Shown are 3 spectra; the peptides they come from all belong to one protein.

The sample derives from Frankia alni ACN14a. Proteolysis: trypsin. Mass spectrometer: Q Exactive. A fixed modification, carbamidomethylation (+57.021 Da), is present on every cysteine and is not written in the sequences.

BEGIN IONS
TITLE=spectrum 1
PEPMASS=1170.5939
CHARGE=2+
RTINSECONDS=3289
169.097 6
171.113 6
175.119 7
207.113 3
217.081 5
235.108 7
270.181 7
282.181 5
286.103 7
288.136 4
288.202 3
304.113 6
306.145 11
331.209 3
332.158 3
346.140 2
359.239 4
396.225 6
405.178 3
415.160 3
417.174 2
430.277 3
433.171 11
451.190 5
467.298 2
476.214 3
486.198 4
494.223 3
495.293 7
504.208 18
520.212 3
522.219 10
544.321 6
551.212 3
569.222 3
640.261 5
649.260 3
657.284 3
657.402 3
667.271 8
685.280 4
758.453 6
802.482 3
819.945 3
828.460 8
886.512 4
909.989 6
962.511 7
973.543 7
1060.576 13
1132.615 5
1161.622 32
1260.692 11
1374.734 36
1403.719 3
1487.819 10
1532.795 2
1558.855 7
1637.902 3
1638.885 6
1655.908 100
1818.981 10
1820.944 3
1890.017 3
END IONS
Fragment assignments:
int PA	169.097
y1	175.119
int SF-CO	207.113
b2	217.081
int SF	235.108
int PAI	282.181
b3-H2O	286.103
int SFA-H2O	288.136
y2	288.202
b3	304.113
int SFA	306.145
int AYP	332.158
y3	359.239
int PAIN	396.225
y4	430.277
b4-H2O	433.171
a5	494.223
int PAINV	495.293
b5-H2O	504.208
b5	522.219
y5	544.321
a6	657.284
y6	657.402
b6-H2O	667.271
b6	685.280
y7	758.453
y16-NH3^2+	819.945
y16^2+	828.460
y8	886.512
y17^2+	909.989
y9	973.543
y10	1060.576
y11	1161.622
y12	1260.692
y13	1374.734
y14	1487.819
y15	1558.855
y16-H2O	1637.902
y16-NH3	1638.885
y16	1655.908
y17	1818.981
y18	1890.017
Ranking:
* SESFAYPAINVTSSQTLNAALR | 0.99

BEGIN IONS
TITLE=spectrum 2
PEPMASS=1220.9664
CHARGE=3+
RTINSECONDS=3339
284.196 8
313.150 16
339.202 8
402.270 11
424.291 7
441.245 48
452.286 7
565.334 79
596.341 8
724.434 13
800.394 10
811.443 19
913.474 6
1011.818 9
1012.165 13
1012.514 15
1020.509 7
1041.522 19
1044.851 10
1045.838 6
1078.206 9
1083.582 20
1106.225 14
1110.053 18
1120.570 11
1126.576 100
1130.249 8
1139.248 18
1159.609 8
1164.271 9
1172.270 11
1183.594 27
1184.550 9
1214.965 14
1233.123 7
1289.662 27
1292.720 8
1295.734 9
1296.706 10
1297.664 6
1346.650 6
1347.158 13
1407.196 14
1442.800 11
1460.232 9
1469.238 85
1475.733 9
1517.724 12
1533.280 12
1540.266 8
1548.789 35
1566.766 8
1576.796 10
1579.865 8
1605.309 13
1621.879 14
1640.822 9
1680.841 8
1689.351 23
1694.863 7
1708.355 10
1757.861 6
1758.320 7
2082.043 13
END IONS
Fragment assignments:
b3	284.196
int PAGS	313.150
int GLPA	339.202
y4	402.270
a5	424.291
int PAGSK	441.245
b5	452.286
y5	565.334
b7	596.341
b8	724.434
y14^2+	811.443
b21^2+	1020.509
y20^2+	1041.522
b11	1083.582
y21^2+	1110.053
b23^2+	1120.570
y32^3+	1126.576
y33^3+	1164.271
y22^2+	1183.594
prec-H2O^3+	1214.965
y23^2+	1233.123
y24^2+	1289.662
y11	1292.720
b13	1295.734
y25^2+	1347.158
b14	1442.800
y27-H2O^2+	1460.232
y27^2+	1469.238
y28^2+	1533.280
b30-NH3^2+	1540.266
b30^2+	1548.789
y29^2+	1576.796
b15	1579.865
y30^2+	1605.309
y14	1621.879
y31^2+	1640.822
y32-NH3^2+	1680.841
y32^2+	1689.351
b33^2+	1708.355
y20	2082.043
Ranking:
* LGLPAGSKPFDLVFHGGSGSDLSEIRETLDYGVVK | 0.99

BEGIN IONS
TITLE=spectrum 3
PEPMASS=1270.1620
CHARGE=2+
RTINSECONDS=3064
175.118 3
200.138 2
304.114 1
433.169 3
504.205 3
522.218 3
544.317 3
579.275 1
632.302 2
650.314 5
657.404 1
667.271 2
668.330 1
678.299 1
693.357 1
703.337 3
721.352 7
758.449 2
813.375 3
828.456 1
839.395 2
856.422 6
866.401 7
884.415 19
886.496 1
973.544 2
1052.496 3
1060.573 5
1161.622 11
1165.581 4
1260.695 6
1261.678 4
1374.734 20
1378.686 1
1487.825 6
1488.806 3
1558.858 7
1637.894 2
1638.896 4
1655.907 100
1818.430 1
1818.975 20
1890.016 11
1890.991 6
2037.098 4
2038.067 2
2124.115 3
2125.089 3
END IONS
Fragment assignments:
y1	175.118
b2	200.138
int SES	304.114
y5	544.317
b6-H2O	632.302
b6	650.314
y6	657.404
a7	693.357
b7-H2O	703.337
b7	721.352
y7	758.449
y16^2+	828.456
a8	856.422
b8-H2O	866.401
b8	884.415
y8	886.496
y9	973.544
b10	1052.496
y10	1060.573
y11	1161.622
b11	1165.581
y12	1260.695
y13	1374.734
b13	1378.686
y14	1487.825
y15	1558.858
y16-H2O	1637.894
y16-NH3	1638.896
y16	1655.907
y17	1818.975
y18	1890.016
y19	2037.098
y20	2124.115
Ranking:
* AKSESFAYPAINVTSSQTLNAALR | 0.99

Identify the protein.
Fructose-bisphosphate aldolase (fbaA, Q0RBA8).

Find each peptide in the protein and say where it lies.
AKSESFAYPAINVTSSQTLNAALR (16-39), SESFAYPAINVTSSQTLNAALR (18-39), LGLPAGSKPFDLVFHGGSGSDLSEIRETLDYGVVK (238-272).

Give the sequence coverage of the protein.
17% of the protein: 59 of 345 residues.